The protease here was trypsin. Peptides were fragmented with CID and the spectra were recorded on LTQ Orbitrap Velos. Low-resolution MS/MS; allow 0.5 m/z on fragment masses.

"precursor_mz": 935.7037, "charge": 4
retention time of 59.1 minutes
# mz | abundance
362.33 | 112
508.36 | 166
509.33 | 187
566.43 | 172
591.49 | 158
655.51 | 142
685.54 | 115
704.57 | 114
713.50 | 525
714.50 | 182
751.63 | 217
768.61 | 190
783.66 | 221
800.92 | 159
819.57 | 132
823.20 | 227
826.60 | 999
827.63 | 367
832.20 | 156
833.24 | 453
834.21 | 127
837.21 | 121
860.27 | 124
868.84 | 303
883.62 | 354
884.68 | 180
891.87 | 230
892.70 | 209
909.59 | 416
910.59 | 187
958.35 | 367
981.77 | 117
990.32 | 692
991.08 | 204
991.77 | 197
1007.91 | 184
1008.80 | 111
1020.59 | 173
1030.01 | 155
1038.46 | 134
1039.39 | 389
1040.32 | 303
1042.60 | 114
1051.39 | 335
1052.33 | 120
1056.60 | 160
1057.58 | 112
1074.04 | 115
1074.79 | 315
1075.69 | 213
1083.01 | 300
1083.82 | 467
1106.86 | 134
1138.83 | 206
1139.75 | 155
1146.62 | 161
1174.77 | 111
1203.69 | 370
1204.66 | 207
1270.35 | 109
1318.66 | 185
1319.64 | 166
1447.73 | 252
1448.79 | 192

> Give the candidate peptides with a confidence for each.
[iTRAQ8plex]-GFGFITFEDEQSVDQAVNM[Oxidation]HFHDIM[Oxidation]GK[iTRAQ8plex] - 99%

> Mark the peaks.
362.33: b1+
508.36: y2+
509.33: b2+
566.43: b3+
655.51: y3+
685.54: a4+
713.50: b4+
714.50: b4+ isotope
768.61: y4+
783.66: y10++
826.60: b5+
827.63: b5+ isotope
833.24: y11++
883.62: y5+
884.68: y5+ isotope
909.59: b6-H2O+
910.59: b6-H2O+ isotope
990.32: y14++
1020.59: y6+
1038.46: b16++
1056.60: b7-H2O+
1057.58: b7-H2O+ isotope
1074.79: b7+
1075.69: b7+ isotope
1083.01: y16++
1203.69: b8+
1204.66: b8+ isotope
1318.66: b9+
1319.64: b9+ isotope
1447.73: b10+
1448.79: b10+ isotope

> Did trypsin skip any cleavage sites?
No missed sites.